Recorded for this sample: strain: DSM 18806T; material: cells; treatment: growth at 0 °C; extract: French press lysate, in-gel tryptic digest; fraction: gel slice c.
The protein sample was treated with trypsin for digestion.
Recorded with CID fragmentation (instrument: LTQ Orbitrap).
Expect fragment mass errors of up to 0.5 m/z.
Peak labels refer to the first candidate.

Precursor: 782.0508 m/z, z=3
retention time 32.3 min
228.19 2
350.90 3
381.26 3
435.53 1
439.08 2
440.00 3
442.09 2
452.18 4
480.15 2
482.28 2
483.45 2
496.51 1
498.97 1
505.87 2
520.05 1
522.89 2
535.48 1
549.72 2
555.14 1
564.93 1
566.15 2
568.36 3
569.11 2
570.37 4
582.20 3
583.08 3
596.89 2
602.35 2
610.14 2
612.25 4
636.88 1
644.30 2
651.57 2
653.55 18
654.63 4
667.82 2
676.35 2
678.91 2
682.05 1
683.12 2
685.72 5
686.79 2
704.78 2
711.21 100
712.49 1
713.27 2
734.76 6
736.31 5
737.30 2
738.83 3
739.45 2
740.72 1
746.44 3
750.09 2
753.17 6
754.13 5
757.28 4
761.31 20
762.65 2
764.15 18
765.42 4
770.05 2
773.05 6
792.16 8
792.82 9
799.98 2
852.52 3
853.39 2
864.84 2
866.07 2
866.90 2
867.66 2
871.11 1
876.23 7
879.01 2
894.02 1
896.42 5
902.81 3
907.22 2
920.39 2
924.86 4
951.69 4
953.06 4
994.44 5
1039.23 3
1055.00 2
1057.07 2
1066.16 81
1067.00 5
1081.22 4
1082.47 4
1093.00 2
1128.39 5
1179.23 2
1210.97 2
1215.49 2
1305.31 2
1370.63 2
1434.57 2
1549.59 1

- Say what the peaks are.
  381.26 is y7++, 653.55 is b12++, 711.21 is y19+++, 734.76 is b13++, 761.31 is y7+, 792.82 is b14++, 896.42 is y16++, 953.06 is y17++, 1066.16 is y19++

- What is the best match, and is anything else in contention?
  VNPELSTQDHALYDPASPFSR (firm, 99%)

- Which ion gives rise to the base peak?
  What appears at m/z 711.21 is y19+++, namely the last 19 residues (PELSTQDHALYDPASPFSR), charge 3+.

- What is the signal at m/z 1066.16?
  m/z 1066.16 represents y19++, namely the last 19 residues (PELSTQDHALYDPASPFSR), charge 2+.